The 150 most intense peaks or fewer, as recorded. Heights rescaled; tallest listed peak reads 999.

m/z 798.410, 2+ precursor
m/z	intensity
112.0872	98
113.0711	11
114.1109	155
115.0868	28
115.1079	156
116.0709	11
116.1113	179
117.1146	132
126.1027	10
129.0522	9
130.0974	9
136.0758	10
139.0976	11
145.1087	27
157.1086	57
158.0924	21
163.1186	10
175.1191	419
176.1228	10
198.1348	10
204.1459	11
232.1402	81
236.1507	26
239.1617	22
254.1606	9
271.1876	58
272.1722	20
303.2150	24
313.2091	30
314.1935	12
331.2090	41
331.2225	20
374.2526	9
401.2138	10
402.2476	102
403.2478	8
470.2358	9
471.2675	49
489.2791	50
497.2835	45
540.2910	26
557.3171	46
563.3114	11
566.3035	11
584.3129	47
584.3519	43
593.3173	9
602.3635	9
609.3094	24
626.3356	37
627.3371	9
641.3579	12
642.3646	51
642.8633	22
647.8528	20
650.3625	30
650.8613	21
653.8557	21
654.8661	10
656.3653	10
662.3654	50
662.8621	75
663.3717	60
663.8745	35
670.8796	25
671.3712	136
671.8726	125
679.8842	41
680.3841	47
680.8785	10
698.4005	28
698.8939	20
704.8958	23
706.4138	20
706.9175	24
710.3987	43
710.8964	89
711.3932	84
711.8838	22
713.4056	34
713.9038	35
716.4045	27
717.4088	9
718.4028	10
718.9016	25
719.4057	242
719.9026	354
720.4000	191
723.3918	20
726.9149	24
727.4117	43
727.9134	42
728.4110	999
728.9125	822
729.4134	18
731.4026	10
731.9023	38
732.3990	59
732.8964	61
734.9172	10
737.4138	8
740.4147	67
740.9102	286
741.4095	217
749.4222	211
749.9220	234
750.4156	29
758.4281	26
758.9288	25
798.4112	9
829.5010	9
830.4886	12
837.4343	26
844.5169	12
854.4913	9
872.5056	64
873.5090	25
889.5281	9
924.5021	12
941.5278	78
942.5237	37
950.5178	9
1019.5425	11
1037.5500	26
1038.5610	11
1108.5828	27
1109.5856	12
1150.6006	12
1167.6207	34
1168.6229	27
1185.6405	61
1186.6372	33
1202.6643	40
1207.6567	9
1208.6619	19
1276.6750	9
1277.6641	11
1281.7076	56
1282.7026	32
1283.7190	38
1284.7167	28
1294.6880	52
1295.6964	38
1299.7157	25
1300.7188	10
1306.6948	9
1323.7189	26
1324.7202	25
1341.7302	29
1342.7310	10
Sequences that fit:
1. [iTRAQ4plex]-SVASLNRS[Phospho]PERR - 99%
PTMs: an iTRAQ 4-plex tag on the N-terminus and phosphorylation on S8 | Formula: C59[13C]3H111N23[15N]O23P | Calculated mass: 1594.8063 Da | Source protein: Tyrosine-protein phosphatase non-receptor type 13 (Ptpn13, Q64512) | Location: 1018-1029
Fragment assignments:
175.1191,y1+
331.2225,y2+
557.3171,y4+
232.1402,b1+
331.2090,b2+
402.2476,b3+
489.2791,b4+
602.3635,b5+
716.4045,b6+
872.5056,b7+
157.1086,y1-H2O+
158.0924,y1-NH3+
313.2091,y2-H2O+
314.1935,y2-NH3+
540.2910,y4-NH3+
626.3356,y5-H3PO4+
471.2675,b4-H2O+
584.3519,b5-H2O+
698.4005,b6-H2O+
854.4913,b7-H2O+
941.5278,b8-H3PO4+
1167.6207,b10-H3PO4+
584.3129,b10-H3PO4++
1323.7189,b11-H3PO4+
662.3654,b11-H3PO4++
204.1459,a1+
303.2150,a2+
374.2526,a3+
844.5169,a7+
749.4222,precursor-H3PO4++
798.4112,precursor++
112.0872,imm. R-NH3
145.1087,tag ion
114.1109,tag reporter
115.1079,tag reporter
116.1113,tag reporter
117.1146,tag reporter
176.1228,y1+ isotope
403.2478,b3+ isotope
627.3371,y5-H3PO4+ isotope
662.8621,b11-H3PO4++ isotope
717.4088,b6+ isotope
749.9220,precursor-H3PO4++ isotope
873.5090,b7+ isotope
942.5237,b8-H3PO4+ isotope
1168.6229,b10-H3PO4+ isotope
1324.7202,b11-H3PO4+ isotope

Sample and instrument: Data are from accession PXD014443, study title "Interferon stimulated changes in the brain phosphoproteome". Species sampled: Mus musculus. Recorded for this sample: material: primary astrocytes; extract: singly phosphorylated peptides; fraction: 2. The protease here was trypsin. The peptides were measured on Q Exactive.